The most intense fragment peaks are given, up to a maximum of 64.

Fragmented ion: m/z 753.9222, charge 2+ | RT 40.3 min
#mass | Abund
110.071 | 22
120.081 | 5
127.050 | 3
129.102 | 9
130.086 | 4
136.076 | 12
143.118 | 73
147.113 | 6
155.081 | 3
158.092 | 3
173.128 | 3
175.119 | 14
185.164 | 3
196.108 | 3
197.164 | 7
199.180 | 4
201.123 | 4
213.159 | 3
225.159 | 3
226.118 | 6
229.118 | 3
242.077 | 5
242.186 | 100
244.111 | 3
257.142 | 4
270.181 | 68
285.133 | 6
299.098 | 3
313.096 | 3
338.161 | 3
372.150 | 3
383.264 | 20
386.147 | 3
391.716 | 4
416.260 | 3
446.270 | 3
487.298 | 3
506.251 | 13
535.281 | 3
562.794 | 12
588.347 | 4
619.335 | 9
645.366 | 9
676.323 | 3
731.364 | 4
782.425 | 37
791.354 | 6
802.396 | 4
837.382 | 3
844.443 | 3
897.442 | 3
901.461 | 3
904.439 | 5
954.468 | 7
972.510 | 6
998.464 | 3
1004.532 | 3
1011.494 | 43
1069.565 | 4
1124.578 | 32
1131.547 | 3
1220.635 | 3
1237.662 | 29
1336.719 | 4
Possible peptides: {"[Carbamidomethyl]-LVIIGGDHGTAGAIR": "80%", "anything else": "20%"}
Labelled peaks:
| m/z | ion |
|---|---|
| 242.19 | a2 |
| 143.12 | a1 |
| 270.18 | b2 |
| 1011.49 | y11 |
| 782.43 | y8 |
| 1124.58 | y12 |
| 1237.66 | y13 |
| 110.07 | imm H |
| 383.26 | b3 |
| 175.12 | y1 |
| 506.25 | y11++ |
| 562.79 | y12++ |
| 619.34 | y13++ |
| 645.37 | y7 |
| 954.47 | y10 |
| 1336.72 | y14 |
| 588.35 | y6 |
| 391.72 | y8++ |
| 487.30 | y5 |
| 1220.64 | y13-NH3 |
| 158.09 | y1-NH3 |
| 185.16 | int VI-CO |
| 416.26 | y4 |
| 213.16 | int VI |

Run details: The biological source of the sample is Escherichia coli. enzyme=trypsin. Precursors were fragmented using HCD; instrument: Q Exactive.